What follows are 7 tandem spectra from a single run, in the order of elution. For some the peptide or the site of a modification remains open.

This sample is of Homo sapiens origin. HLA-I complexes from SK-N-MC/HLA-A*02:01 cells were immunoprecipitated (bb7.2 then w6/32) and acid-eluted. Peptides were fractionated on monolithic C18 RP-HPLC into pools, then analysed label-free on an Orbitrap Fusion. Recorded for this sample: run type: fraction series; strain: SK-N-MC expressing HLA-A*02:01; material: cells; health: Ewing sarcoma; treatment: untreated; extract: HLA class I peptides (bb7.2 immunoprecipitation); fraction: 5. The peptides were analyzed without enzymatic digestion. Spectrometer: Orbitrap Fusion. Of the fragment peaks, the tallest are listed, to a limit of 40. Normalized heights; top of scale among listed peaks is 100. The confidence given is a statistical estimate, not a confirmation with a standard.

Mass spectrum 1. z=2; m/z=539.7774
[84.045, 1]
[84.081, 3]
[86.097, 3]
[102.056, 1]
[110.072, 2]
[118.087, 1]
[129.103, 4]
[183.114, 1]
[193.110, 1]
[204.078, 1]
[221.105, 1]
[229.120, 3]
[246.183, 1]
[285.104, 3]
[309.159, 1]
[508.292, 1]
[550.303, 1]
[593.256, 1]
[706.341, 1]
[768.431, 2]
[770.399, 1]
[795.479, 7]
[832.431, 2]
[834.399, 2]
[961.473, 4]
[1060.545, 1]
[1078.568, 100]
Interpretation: KM(ox)KADLEEV
Assignment confidence: 90%
Also possible: none
Ions assigned:
[84.045, 1] imm E-H2O
[84.081, 3] imm K-NH3
[86.097, 3] imm L/I
[102.056, 1] imm E
[110.072, 2] unknown
[118.087, 1] y1
[129.103, 4] unknown
[183.114, 1] unknown
[193.110, 1] unknown
[204.078, 1] unknown
[221.105, 1] unknown
[229.120, 3] y2-H2O
[246.183, 1] unknown
[285.104, 3] unknown
[309.159, 1] unknown
[508.292, 1] unknown
[550.303, 1] unknown
[593.256, 1] unknown
[706.341, 1] unknown
[768.431, 2] unknown
[770.399, 1] unknown
[795.479, 7] unknown
[832.431, 2] b7
[834.399, 2] unknown
[961.473, 4] b8
[1060.545, 1] unknown
[1078.568, 100] unknown

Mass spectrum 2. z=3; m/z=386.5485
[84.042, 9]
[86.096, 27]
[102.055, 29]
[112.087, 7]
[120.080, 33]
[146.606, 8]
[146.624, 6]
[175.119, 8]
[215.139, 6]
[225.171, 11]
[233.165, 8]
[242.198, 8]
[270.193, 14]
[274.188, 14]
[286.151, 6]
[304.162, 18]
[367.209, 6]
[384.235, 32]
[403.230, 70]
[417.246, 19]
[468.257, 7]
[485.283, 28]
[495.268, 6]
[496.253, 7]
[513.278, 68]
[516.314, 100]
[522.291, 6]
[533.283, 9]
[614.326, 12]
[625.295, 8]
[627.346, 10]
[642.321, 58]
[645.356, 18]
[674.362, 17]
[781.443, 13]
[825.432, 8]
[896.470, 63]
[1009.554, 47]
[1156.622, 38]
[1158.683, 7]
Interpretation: RINEEIERV
Assignment confidence: 99%
Also possible: none
Ions assigned:
[84.042, 9] unknown
[86.096, 27] imm L/I
[102.055, 29] imm E
[112.087, 7] imm R-NH3
[120.080, 33] unknown
[146.606, 8] unknown
[146.624, 6] unknown
[175.119, 8] unknown
[215.139, 6] unknown
[225.171, 11] unknown
[233.165, 8] unknown
[242.198, 8] a2
[270.193, 14] b2
[274.188, 14] y2
[286.151, 6] internal ER
[304.162, 18] unknown
[367.209, 6] b3-NH3
[384.235, 32] b3
[403.230, 70] y3
[417.246, 19] unknown
[468.257, 7] unknown
[485.283, 28] a4
[495.268, 6] b4-H2O
[496.253, 7] b4-NH3
[513.278, 68] b4
[516.314, 100] y4
[522.291, 6] unknown
[533.283, 9] unknown
[614.326, 12] a5
[625.295, 8] b5-NH3
[627.346, 10] y5-H2O
[642.321, 58] b5
[645.356, 18] y5
[674.362, 17] unknown
[781.443, 13] unknown
[825.432, 8] unknown
[896.470, 63] unknown
[1009.554, 47] unknown
[1156.622, 38] unknown
[1158.683, 7] unknown

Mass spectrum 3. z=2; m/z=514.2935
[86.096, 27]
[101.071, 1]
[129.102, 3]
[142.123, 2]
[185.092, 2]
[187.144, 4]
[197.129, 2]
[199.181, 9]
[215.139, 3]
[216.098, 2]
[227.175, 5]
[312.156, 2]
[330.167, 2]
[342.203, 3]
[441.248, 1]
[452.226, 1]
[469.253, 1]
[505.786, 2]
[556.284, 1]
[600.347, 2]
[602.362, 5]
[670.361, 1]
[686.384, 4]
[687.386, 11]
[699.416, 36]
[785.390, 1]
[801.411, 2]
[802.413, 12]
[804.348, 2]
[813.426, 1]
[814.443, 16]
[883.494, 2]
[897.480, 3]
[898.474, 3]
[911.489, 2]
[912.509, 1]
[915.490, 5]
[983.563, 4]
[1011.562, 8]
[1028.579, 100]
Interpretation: LLDPSQKNL
Assignment confidence: 90%
Also possible: none
Ions assigned:
[86.096, 27] imm L/I
[101.071, 1] imm Q
[129.102, 3] unknown
[142.123, 2] unknown
[185.092, 2] unknown
[187.144, 4] unknown
[197.129, 2] unknown
[199.181, 9] a2
[215.139, 3] unknown
[216.098, 2] unknown
[227.175, 5] b2
[312.156, 2] unknown
[330.167, 2] unknown
[342.203, 3] b3
[441.248, 1] unknown
[452.226, 1] unknown
[469.253, 1] unknown
[505.786, 2] prec-NH3(2+)
[556.284, 1] unknown
[600.347, 2] unknown
[602.362, 5] unknown
[670.361, 1] unknown
[686.384, 4] y6
[687.386, 11] unknown
[699.416, 36] unknown
[785.390, 1] unknown
[801.411, 2] y7
[802.413, 12] unknown
[804.348, 2] unknown
[813.426, 1] unknown
[814.443, 16] unknown
[883.494, 2] unknown
[897.480, 3] y8-NH3
[898.474, 3] unknown
[911.489, 2] unknown
[912.509, 1] unknown
[915.490, 5] unknown
[983.563, 4] unknown
[1011.562, 8] unknown
[1028.579, 100] unknown

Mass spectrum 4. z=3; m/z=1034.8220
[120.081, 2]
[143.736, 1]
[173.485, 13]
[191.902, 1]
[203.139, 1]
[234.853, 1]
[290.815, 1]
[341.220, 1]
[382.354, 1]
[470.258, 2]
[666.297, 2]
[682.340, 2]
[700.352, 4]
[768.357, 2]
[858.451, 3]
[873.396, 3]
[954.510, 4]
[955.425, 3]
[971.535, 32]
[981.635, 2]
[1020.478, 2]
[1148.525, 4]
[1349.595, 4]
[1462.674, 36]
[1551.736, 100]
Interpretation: RLFLFRNPWCCDCRLEWLRDWM(ox)E-(amid)
Assignment confidence: 55%
Also possible: none
Ions assigned:
[120.081, 2] imm F
[143.736, 1] unknown
[173.485, 13] unknown
[191.902, 1] unknown
[203.139, 1] unknown
[234.853, 1] unknown
[290.815, 1] unknown
[341.220, 1] unknown
[382.354, 1] unknown
[470.258, 2] unknown
[666.297, 2] unknown
[682.340, 2] unknown
[700.352, 4] unknown
[768.357, 2] unknown
[858.451, 3] unknown
[873.396, 3] unknown
[954.510, 4] unknown
[955.425, 3] unknown
[971.535, 32] unknown
[981.635, 2] unknown
[1020.478, 2] unknown
[1148.525, 4] unknown
[1349.595, 4] unknown
[1462.674, 36] unknown
[1551.736, 100] b12

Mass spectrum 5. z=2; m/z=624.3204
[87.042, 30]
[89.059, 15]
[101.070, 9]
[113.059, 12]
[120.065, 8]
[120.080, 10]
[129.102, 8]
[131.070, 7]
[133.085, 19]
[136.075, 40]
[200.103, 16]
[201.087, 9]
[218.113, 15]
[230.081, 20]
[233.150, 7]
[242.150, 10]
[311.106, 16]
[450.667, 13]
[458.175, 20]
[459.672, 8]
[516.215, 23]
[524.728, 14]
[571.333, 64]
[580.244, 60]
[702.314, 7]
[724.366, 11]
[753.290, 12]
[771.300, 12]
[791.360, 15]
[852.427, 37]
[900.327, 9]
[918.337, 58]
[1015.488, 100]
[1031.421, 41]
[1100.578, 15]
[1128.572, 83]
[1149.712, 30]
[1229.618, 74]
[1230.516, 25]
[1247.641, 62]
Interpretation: KLYDGFQYLT
Assignment confidence: 90%
Also possible: none
Ions assigned:
[87.042, 30] unknown
[89.059, 15] unknown
[101.070, 9] imm Q
[113.059, 12] unknown
[120.065, 8] y1
[120.080, 10] imm F
[129.102, 8] unknown
[131.070, 7] unknown
[133.085, 19] unknown
[136.075, 40] imm Y
[200.103, 16] unknown
[201.087, 9] unknown
[218.113, 15] unknown
[230.081, 20] unknown
[233.150, 7] y2
[242.150, 10] unknown
[311.106, 16] unknown
[450.667, 13] unknown
[458.175, 20] unknown
[459.672, 8] unknown
[516.215, 23] unknown
[524.728, 14] unknown
[571.333, 64] unknown
[580.244, 60] unknown
[702.314, 7] unknown
[724.366, 11] b6
[753.290, 12] unknown
[771.300, 12] unknown
[791.360, 15] unknown
[852.427, 37] b7
[900.327, 9] unknown
[918.337, 58] unknown
[1015.488, 100] b8
[1031.421, 41] unknown
[1100.578, 15] a9
[1128.572, 83] b9
[1149.712, 30] unknown
[1229.618, 74] unknown
[1230.516, 25] unknown
[1247.641, 62] unknown

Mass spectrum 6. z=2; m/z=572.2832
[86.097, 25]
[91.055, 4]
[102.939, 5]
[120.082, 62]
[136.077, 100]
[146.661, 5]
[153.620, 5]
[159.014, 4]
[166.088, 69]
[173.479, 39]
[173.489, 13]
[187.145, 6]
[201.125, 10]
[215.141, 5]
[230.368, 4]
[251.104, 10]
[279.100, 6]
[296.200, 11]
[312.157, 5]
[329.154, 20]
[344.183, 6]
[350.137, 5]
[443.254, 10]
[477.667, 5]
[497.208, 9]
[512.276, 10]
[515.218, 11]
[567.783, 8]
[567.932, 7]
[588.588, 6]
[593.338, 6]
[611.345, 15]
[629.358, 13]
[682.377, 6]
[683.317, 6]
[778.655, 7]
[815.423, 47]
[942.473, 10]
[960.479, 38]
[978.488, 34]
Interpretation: VTIESVADYF
Assignment confidence: 99%
Also possible: none
Ions assigned:
[86.097, 25] imm L/I
[91.055, 4] unknown
[102.939, 5] unknown
[120.082, 62] imm F
[136.077, 100] imm Y
[146.661, 5] unknown
[153.620, 5] unknown
[159.014, 4] unknown
[166.088, 69] y1
[173.479, 39] unknown
[173.489, 13] unknown
[187.145, 6] internal TI-CO
[201.125, 10] b2
[215.141, 5] internal TI
[230.368, 4] unknown
[251.104, 10] internal DY-CO
[279.100, 6] internal DY
[296.200, 11] b3-H2O
[312.157, 5] unknown
[329.154, 20] y2
[344.183, 6] internal TIE
[350.137, 5] internal ADY
[443.254, 10] b4
[477.667, 5] unknown
[497.208, 9] y4-H2O
[512.276, 10] b5-H2O
[515.218, 11] y4
[567.783, 8] unknown
[567.932, 7] unknown
[588.588, 6] unknown
[593.338, 6] unknown
[611.345, 15] b6-H2O
[629.358, 13] b6
[682.377, 6] b7-H2O
[683.317, 6] y6-H2O
[778.655, 7] unknown
[815.423, 47] b8
[942.473, 10] unknown
[960.479, 38] b9-H2O
[978.488, 34] b9

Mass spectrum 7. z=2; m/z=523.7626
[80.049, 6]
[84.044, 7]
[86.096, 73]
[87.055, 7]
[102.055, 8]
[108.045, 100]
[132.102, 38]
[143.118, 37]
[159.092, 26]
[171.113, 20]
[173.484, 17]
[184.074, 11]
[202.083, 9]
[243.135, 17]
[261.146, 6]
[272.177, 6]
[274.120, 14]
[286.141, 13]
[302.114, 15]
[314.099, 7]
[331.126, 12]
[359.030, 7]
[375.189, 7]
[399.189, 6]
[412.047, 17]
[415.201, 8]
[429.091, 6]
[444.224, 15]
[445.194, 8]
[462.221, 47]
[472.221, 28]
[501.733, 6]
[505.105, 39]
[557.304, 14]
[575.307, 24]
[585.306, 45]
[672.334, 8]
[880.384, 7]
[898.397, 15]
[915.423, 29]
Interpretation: GLDWLSNEL
Assignment confidence: 99%
Also possible: none
Ions assigned:
[80.049, 6] unknown
[84.044, 7] imm E-H2O
[86.096, 73] imm L/I
[87.055, 7] imm N
[102.055, 8] imm E
[108.045, 100] unknown
[132.102, 38] y1
[143.118, 37] a2
[159.092, 26] imm W
[171.113, 20] b2
[173.484, 17] unknown
[184.074, 11] internal SN-H2O
[202.083, 9] internal SN
[243.135, 17] y2-H2O
[261.146, 6] y2
[272.177, 6] unknown
[274.120, 14] internal DW-CO
[286.141, 13] b3
[302.114, 15] internal DW
[314.099, 7] unknown
[331.126, 12] internal SNE
[359.030, 7] unknown
[375.189, 7] y3
[399.189, 6] unknown
[412.047, 17] unknown
[415.201, 8] internal LDW
[429.091, 6] unknown
[444.224, 15] a4
[445.194, 8] y4-NH3
[462.221, 47] y4
[472.221, 28] b4
[501.733, 6] unknown
[505.105, 39] unknown
[557.304, 14] unknown
[575.307, 24] y5
[585.306, 45] b5
[672.334, 8] b6
[880.384, 7] unknown
[898.397, 15] b8-NH3
[915.423, 29] b8